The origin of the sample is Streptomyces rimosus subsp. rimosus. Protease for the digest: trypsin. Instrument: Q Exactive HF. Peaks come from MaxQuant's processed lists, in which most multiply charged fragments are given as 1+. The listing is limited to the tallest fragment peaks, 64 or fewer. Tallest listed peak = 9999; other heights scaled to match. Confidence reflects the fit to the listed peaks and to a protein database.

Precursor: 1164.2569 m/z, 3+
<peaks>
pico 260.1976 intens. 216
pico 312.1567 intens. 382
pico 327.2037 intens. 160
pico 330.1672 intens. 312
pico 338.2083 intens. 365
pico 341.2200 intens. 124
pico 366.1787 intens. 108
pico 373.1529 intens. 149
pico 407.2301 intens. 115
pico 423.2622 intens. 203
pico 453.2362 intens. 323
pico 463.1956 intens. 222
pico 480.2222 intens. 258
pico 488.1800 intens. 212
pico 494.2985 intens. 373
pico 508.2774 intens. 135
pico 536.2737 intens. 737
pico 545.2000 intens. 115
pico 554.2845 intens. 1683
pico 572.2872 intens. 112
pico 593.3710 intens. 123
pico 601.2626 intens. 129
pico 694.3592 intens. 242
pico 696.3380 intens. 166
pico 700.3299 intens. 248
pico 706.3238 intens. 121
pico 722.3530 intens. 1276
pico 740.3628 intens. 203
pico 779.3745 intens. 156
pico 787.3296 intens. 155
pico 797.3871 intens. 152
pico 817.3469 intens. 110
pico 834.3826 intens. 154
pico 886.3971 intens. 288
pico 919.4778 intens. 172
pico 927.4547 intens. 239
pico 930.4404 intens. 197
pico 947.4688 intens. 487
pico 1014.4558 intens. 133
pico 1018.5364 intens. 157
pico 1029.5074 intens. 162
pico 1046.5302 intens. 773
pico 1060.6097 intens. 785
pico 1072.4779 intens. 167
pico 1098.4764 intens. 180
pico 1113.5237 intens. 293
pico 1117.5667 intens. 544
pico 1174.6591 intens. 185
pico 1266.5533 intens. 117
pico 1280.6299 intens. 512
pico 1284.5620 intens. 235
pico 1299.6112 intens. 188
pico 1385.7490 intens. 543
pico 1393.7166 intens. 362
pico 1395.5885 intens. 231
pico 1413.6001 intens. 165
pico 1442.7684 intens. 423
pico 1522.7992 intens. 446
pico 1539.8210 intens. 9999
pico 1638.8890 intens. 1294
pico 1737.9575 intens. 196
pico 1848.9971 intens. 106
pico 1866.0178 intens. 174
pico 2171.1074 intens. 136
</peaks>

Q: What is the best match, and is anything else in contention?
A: {"[-17.0265]-QILDTWGEDGWELVQVVPGPNNPEQLVAYLK": "99%"}

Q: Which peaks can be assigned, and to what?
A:
1539.8210 → y14
554.2845 → b5
1638.8890 → y15
722.3530 → b6-H2O
1060.6097 → y9
536.2737 → b5-H2O
1385.7490 → y12
1522.7992 → y14-NH3
1442.7684 → y13
312.1567 → int. LDT-H2O
494.2985 → y4
338.2083 → b3
453.2362 → b4
330.1672 → int. LDT
480.2222 → int. PGPNN
1284.5620 → b11
1395.5885 → b12-H2O
260.1976 → y2
488.1800 → int. WGED
740.3628 → b6
423.2622 → y3
1737.9575 → y16
1174.6591 → y10
1098.4764 → b10
1866.0178 → y17
1413.6001 → b12
327.2037 → int. VQV
779.3745 → b7-H2O
797.3871 → b7
373.1529 → int. WGE
341.2200 → int. LVQ
593.3710 → y5
1266.5533 → b11-H2O
366.1787 → int. PGPN
1848.9971 → y17-NH3

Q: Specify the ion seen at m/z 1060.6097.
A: m/z 1060.6097: y9, the last 9 residues (PEQLVAYLK), charge 1+.

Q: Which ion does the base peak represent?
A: The m/z 1539.8210 peak is y14, meaning the last 14 residues (PGPNNPEQLVAYLK), charge 1+.